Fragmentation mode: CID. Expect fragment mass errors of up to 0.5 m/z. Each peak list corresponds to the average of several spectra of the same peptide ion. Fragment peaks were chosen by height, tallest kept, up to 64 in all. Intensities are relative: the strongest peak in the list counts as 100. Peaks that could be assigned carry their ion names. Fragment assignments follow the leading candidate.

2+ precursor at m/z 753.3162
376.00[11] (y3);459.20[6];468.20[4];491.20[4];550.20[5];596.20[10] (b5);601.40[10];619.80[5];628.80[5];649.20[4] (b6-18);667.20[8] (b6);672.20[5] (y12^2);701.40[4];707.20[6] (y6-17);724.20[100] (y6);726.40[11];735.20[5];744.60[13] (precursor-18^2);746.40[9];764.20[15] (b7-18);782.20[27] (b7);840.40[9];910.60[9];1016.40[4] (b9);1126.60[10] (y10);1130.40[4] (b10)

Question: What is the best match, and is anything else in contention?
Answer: YSETDADPHNSNR
Confidence: 99%

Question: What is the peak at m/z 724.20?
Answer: At m/z 724.20: y6, corresponding to the last 6 residues (PHNSNR), charge 1+.

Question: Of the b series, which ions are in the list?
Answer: b5, b6, b7, b9 and b10.

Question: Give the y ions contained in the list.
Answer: y3, y6, y10 and y12.

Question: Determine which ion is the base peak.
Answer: It is y6 at m/z 724.20: the last 6 residues (PHNSNR), charge 1+.